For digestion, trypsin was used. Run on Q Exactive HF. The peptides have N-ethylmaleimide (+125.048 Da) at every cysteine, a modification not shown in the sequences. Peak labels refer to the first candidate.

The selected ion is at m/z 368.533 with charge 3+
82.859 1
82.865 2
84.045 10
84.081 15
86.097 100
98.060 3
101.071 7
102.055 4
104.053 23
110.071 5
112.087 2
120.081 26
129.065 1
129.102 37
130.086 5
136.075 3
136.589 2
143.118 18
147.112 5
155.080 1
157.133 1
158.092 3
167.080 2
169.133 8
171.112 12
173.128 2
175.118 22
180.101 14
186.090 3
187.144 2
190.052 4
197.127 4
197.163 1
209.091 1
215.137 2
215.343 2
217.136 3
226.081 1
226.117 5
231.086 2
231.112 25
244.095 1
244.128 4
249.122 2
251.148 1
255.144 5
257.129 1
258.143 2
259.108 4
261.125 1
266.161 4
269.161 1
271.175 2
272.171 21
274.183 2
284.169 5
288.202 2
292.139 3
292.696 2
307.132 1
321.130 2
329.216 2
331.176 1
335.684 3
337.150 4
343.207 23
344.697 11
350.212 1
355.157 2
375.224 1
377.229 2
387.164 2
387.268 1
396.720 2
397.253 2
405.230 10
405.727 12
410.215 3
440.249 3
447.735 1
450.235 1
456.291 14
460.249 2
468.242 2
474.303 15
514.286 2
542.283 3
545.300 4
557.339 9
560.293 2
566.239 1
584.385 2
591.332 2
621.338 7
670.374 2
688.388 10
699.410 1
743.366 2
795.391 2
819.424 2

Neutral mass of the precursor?
1102.577 Da [(m/z − 1.00728) × 3].

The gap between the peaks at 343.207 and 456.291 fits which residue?
That is a gap of 113.084, so it matches leucine or isoleucine (L/I) (residue mass 113.084).

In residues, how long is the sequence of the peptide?
Length: 9 residues.

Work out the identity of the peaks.
84.045 -> imm(E-H2O); 84.081 -> imm(K-NH3); 86.097 -> imm(L/I); 101.071 -> imm(Q); 102.055 -> a1; 112.087 -> imm(R-NH3); 120.081 -> imm(F); 136.589 -> y2 2+; 158.092 -> y1-NH3; 175.118 -> y1; 244.128 -> internal DK; 249.122 -> a2; 255.144 -> y2-NH3; 259.108 -> b2-H2O; 272.171 -> y2; 292.696 -> y5 2+; 343.207 -> y3; 350.212 -> y6 2+; 387.164 -> b3-H2O; 405.230 -> y7-H2O 2+; 405.727 -> y7-NH3 2+; 456.291 -> y4; 584.385 -> y5; 699.410 -> y6; 743.366 -> b6-H2O

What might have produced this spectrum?
EFQDKIAPR, near certain
Apparently also in the isolation window: IGIMPGHIHK, charge 3, m/z 368.21; its peaks: 147.112 -> y1; 171.112 -> b2; 284.169 -> y2; 397.253 -> y3; 591.332 -> y5; 688.388 -> y6; 819.424 -> y7